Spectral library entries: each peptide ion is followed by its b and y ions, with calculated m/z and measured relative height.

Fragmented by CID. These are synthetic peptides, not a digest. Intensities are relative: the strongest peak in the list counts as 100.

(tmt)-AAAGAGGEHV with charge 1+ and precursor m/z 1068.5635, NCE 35
301.207:2 (b1)
372.244:5 (b2)
443.282:9 (b3)
498.231:3 (y5)
500.303:11 (b4)
569.268:5 (y6)
571.340:16 (b5)
626.289:10 (y7)
628.362:11 (b6)
685.383:14 (b7)
697.326:18 (y8)
768.363:28 (y9)
814.426:100 (b8)
951.485:74 (b9)

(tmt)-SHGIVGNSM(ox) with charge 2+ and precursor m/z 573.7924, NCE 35
166.053:8 (y1)
253.085:23 (y2)
312.687:8 (b4 2+)
362.221:6 (b5 2+)
367.128:12 (y3)
390.732:8 (b6 2+)
415.695:2 (y8 2+)
424.150:17 (y4)
447.753:29 (b7 2+)
454.261:15 (b2)
491.269:100 (b8 2+)
511.283:15 (b3)
523.218:37 (y5)
624.367:50 (b4)
636.302:4 (y6)
693.324:6 (y7)
723.435:77 (b5)
780.457:23 (b6)
830.383:4 (y8)
894.500:33 (b7)
981.531:25 (b8)

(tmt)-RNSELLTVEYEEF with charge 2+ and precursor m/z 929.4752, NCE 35
386.271:4 (b1)
424.171:2 (y3)
471.782:6 (b6 2+)
500.314:11 (b2)
522.306:10 (b7 2+)
571.840:6 (b8 2+)
587.346:7 (b3)
716.277:39 (y5)
717.893:31 (b10 2+)
782.414:100 (b11 2+)
815.346:14 (y6)
829.473:17 (b5)
846.936:74 (b12 2+)
942.557:18 (b6)
1029.478:4 (y8)
1043.605:12 (b7)
1142.562:26 (y9)
1271.604:23 (y10)
1358.636:1 (y11)
1434.779:5 (b10)
1563.822:5 (b11)

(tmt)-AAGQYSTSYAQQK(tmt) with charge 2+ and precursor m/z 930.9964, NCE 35
301.207:28 (b1)
372.244:26 (b2)
376.276:51 (y1)
429.266:22 (b3)
477.266:1 (y6 2+)
504.334:41 (y2)
527.790:3 (y7 2+)
557.324:78 (b4)
571.306:2 (y8 2+)
632.393:42 (y3)
703.430:75 (y4)
716.867:4 (y10 2+)
720.388:58 (b5)
745.378:5 (y11 2+)
780.896:9 (y12 2+)
807.420:48 (b6)
866.493:61 (y5)
908.468:87 (b7)
953.525:57 (y6)
995.500:32 (b8)
1054.573:39 (y7)
1141.605:100 (y8)
1158.563:31 (b9)
1229.600:35 (b10)
1304.668:58 (y9)
1357.659:32 (b11)
1432.727:6 (y10)
1485.717:30 (b12)
1489.748:35 (y11)
1560.786:29 (y12)

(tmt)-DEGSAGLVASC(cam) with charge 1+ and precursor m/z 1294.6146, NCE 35
474.240:8 (b2)
531.261:4 (b3)
618.293:10 (b4)
689.330:17 (b5)
746.352:35 (b6)
859.436:78 (b7)
950.425:2 (y10)
958.504:100 (b8)
1029.541:67 (b9)
1116.573:38 (b10)

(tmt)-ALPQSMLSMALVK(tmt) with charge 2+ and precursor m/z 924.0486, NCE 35
301.207:18 (b1)
376.276:32 (y1)
414.291:46 (b2)
439.273:1 (y6 2+)
475.344:16 (y2)
561.335:1 (y8 2+)
588.428:15 (y3)
604.851:1 (y9 2+)
639.403:7 (b4)
659.465:21 (y4)
717.406:5 (y11 2+)
726.435:9 (b5)
773.949:5 (y12 2+)
790.506:14 (y5)
857.475:15 (b6)
877.538:32 (y6)
970.559:14 (b7)
990.622:21 (y7)
1057.591:8 (b8)
1121.662:14 (y8)
1188.632:4 (b9)
1208.694:12 (y9)
1259.669:21 (b10)
1336.753:4 (y10)
1372.753:15 (b11)
1433.806:100 (y11)
1471.821:21 (b12)
1546.890:5 (y12)